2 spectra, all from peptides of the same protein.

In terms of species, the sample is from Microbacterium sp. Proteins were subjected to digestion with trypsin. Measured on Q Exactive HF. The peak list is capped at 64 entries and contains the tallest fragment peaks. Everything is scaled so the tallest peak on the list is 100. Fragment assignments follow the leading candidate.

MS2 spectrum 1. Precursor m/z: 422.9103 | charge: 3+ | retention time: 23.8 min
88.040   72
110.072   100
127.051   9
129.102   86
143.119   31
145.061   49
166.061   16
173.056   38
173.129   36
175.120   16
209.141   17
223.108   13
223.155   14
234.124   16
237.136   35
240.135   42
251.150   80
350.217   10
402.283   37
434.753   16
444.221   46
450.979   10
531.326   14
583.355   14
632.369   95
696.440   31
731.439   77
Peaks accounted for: 402.283 = y3 +VRK; 531.326 = y4 +E; 632.369 = y5 +T; 731.439 = y6 +V; 434.753 = y7 2+ +H; 173.056 = b2 +DG; 129.102 = y1-H2O; 88.040 = a1; 145.061 = a2; 209.141 = int. HV-CO; 223.155 = int. LH-CO; 237.136 = int. HV; 251.150 = int. LH; 350.217 = int. LHV; 110.072 = imm H
Possible peptides:
- DGLLHVTEVRK | secure, 99%

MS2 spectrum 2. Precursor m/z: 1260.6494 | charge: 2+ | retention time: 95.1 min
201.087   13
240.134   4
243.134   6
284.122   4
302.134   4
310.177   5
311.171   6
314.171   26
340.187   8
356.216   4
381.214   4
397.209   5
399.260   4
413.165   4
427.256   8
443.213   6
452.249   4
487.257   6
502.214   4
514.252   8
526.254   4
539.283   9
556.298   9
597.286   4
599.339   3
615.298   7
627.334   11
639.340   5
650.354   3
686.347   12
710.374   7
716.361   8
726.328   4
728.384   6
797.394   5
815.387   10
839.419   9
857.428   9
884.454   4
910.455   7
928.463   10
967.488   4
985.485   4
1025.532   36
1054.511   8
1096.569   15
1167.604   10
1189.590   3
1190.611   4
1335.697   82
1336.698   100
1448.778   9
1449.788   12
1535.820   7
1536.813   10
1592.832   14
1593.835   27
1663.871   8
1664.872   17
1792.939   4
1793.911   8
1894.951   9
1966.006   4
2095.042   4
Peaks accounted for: 310.177 = y2 +YK; 381.214 = y3 +A; 452.249 = y4 +A; 539.283 = y5 +S; 686.347 = y6 +F; 815.387 = y7 +E; 1025.532 = y9 +PL; 1096.569 = y10 +A; 1167.604 = y11 +A; 1335.697 = y13 +PA; 1448.778 = y14 +L; 1535.820 = y15 +S; 1663.871 = y17 +AG; 201.087 = b2 +AE; 314.171 = b3 +L; 427.256 = b4 +I; 556.298 = b5 +E; 627.334 = b6 +A; 728.384 = b7 +T; 857.428 = b8 +E; 928.463 = b9 +A; 985.485 = b10 +G; 1592.832 = b17; 710.374 = b7-H2O; 839.419 = b8-H2O; 910.455 = b9-H2O; 1054.511 = b11-H2O; 399.260 = a4; 599.339 = a6; 240.134 = int. PAA; 243.134 = int. EL; 284.122 = int. EAT-H2O; 302.134 = int. EAT; 311.171 = int. PAAA; 340.187 = int. PLE; 356.216 = int. ELI; 487.257 = int. PLEF; 1336.698 = y13 M+1; 1449.788 = y14 M+1; 1536.813 = y15 M+1; 1593.835 = b17 M+1
Possible peptides:
- AELIEATEAGSLPAAAPLEFSAAYK | secure, 99%

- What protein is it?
  Polyribonucleotide nucleotidyltransferase (pnp, A0AAJ5SH08, Microbacterium maritypicum).

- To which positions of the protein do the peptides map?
  AELIEATEAGSLPAAAPLEFSAAYK (315-339), DGLLHVTEVRK (692-702).

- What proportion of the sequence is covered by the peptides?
  36 of its 758 residues (5%).